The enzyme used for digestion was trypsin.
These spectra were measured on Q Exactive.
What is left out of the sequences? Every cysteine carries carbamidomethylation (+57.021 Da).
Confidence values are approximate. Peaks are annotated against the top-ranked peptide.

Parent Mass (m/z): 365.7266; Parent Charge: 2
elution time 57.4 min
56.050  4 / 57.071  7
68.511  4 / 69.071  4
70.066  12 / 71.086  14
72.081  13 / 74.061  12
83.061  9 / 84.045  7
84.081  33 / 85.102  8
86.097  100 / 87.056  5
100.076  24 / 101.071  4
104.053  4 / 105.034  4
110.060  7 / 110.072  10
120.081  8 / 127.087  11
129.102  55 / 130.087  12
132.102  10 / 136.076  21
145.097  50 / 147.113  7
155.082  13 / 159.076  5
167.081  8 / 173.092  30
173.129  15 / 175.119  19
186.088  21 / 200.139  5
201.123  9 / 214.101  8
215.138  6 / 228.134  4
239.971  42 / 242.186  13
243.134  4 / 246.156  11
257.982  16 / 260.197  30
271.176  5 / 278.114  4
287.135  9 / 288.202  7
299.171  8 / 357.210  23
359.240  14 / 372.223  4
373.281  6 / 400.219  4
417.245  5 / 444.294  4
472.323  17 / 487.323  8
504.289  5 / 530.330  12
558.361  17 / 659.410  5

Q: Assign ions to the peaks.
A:
  132.102 y1
  260.197 y2
  373.281 y3
  487.323 y4
  558.361 y5
  659.410 y6
  173.092 b2
  242.186 y2-H2O
  155.082 b2-H2O
  145.097 a2
  357.210 parent-NH3(2+)
  287.135 int TAN
  299.171 int ANI
  400.219 int TANI
  74.061 immonium T
  84.081 immonium K-NH3
  86.097 immonium L/I
  87.056 immonium N

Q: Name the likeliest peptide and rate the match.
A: ATANIKI
ID confidence: 99%
Competing matches: none

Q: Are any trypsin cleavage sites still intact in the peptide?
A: 1 (after K6).

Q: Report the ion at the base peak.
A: m/z 86.097 is identified as immonium L/I, representing the immonium ion of leucine or isoleucine.